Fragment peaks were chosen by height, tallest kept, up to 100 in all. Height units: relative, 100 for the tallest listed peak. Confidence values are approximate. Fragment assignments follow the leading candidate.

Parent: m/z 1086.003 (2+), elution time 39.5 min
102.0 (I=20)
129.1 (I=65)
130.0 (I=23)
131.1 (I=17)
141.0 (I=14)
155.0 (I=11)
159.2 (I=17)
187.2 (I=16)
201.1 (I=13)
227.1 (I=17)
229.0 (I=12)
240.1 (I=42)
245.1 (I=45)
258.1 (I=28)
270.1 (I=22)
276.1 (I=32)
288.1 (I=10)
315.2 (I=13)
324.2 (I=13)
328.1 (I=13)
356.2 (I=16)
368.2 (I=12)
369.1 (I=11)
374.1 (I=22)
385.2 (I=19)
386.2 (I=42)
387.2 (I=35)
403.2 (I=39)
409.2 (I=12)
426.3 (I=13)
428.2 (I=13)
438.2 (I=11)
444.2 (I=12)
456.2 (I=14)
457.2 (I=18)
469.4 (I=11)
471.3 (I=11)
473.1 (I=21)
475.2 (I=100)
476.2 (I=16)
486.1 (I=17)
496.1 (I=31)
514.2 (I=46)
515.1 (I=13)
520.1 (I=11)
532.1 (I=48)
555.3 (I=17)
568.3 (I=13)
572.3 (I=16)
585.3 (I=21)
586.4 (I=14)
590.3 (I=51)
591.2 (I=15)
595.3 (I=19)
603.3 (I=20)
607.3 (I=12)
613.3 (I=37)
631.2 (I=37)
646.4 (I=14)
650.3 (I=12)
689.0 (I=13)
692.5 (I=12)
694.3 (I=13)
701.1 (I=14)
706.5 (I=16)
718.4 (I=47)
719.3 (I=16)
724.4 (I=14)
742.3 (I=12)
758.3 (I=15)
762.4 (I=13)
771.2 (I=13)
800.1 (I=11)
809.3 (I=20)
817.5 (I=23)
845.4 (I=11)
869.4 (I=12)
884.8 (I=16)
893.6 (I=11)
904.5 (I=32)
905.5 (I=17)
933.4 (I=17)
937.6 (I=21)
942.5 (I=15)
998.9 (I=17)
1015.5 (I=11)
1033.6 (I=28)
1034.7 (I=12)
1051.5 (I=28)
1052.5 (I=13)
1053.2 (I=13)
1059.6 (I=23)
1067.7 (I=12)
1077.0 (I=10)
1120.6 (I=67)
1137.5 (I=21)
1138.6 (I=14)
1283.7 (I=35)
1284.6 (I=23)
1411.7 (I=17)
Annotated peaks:
y_1-H2O 129.1
b_2-H2O 141.0
b_2 159.2
b_3-H2O 270.1
y_2 276.1
b_3 288.1
b_4-H2O 385.2
b_4 403.2
y_4 475.2
y_4 M+1 476.2
b_5-H2O 514.2
b_5-H2O M+1 515.1
b_5 532.1
y_5-H2O 572.3
y_5 590.3
y_5 M+1 591.2
a_6 603.3
b_6-H2O 613.3
b_6 631.2
y_12++ 706.5
y_6 718.4
y_6 M+1 719.3
b_7-H2O 742.3
y_7 817.5
y_8 904.5
y_8 M+1 905.5
y_16++ 942.5
y_9-H2O 1015.5
y_9 1033.6
y_9 M+1 1034.7
b_9 1051.5
b_9 M+1 1052.5
prec-H2O++ 1077.0
y_10 1120.6
y_11 1283.7
y_11 M+1 1284.6
y_12 1411.7
Suggested sequence: GTEDEVEKYSESVKDAQEK
Posterior probability: 99%
Next best: n/a
Modified residues: none; Elemental formula: C90H143N23O39; Order not fixed by the main ion series: G1-T2, A16-Q17, E18-K19

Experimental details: The sample comes from Mus musculus. Enzyme: trypsin. Fragments were measured at unit resolution, so match them within 0.5 m/z.